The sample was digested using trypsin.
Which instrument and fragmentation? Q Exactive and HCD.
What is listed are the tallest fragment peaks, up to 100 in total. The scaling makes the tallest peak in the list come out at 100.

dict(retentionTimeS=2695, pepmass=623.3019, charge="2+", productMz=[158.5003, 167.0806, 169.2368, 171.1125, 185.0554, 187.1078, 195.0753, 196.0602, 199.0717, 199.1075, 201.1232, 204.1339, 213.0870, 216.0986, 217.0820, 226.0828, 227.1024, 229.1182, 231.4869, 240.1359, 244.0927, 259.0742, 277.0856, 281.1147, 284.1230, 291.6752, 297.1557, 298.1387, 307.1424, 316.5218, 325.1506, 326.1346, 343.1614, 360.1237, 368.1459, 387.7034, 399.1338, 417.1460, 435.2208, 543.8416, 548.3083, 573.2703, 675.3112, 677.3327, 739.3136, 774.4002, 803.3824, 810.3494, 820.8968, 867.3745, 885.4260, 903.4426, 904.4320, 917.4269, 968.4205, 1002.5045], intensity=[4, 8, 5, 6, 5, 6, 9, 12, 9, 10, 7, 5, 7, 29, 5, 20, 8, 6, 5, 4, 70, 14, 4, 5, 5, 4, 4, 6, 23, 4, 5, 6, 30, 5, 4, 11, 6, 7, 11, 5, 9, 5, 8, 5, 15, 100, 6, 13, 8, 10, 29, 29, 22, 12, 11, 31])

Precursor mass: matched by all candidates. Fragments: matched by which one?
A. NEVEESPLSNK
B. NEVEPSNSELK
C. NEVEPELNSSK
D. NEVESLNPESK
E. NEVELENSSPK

C
b and y ion matches: 6 for A, 6 for B, 8 for C, 6 for D and 6 for E.

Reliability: very high
Fragment matches: 435.22 is y4; 548.31 is y5; 774.40 is y7; 387.70 is y7++; 903.44 is y8; 1002.50 is y9; 244.09 is b2; 343.16 is b3; 885.43 is y8-H2O; 226.08 is b2-H2O; 325.15 is b3-H2O; 326.13 is b3-NH3; 216.10 is a2; 199.11 is int(EP-CO); 201.12 is int(EV-CO); 227.10 is int(EP); 229.12 is int(EV)